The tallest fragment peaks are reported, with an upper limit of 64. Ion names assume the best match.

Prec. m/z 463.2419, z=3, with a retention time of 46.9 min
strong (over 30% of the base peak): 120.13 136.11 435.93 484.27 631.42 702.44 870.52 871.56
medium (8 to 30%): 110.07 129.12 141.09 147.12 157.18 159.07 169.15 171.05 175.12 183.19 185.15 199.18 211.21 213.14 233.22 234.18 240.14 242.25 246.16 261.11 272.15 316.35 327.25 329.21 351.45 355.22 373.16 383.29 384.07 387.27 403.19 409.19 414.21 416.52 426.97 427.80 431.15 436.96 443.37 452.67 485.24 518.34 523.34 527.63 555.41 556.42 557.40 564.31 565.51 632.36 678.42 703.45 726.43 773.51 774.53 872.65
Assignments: y1 +R 175.12, y2 +A 246.16, y3 +H 383.29, y4 +T 484.27, y5 +F 631.42, y5²⁺ 316.35, y6 +A 702.44, y7 +A 773.51, y8 +P 870.52, y8²⁺ 435.93, y11²⁺ +SGL 564.31, b2 +YP 261.11, b5 +SGL 518.34, y1-H2O 157.18, a2 233.22, y7²⁺ or b4-H2O 387.27, immonium H 110.07, immonium F 120.13, immonium Y 136.11, y4 13C 485.24, y5 13C 632.36, y6 13C 703.45, y7 13C 774.53, y8 13C 871.56
Shortlist:
- YPSGLPAAFTHAR, confident
Modified residues: none; Chemical formula: C64H94N18O17; Mass error: -0.4 ppm; Explained intensity: 56%; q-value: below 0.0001; Taxon: Toxoplasma gondii; Neutral mass: 1386.704 Da

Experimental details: Material from Toxoplasma gondii was analysed. Protein digestion was performed with trypsin. Spectra were acquired on Orbitrap Eclipse. Low-resolution MS/MS; allow 0.5 m/z on fragment masses.